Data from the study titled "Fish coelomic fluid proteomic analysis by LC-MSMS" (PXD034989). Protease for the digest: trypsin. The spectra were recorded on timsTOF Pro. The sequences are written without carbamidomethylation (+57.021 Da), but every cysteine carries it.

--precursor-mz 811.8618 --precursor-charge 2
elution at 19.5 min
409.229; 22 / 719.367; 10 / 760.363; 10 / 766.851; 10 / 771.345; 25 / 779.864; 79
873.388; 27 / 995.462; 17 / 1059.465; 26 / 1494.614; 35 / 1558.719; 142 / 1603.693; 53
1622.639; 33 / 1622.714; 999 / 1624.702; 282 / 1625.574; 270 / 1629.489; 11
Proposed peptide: KCQFWTSM[Oxidation]EPHR
Est. probability: 90%
Alternatives: -
PTMs: oxidation on M8
Intensity explained: 58%
Bonds covered: 4 of 11
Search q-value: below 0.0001
Residues whose order the peaks leave open: C2-F4, T6-E9, P10-R12
Peak labels: 409.229 (y3), 779.864 (precursor-64(2+)), 873.388 (y7), 1059.465 (y8), 1494.614 (y11), 1622.714 (precursor)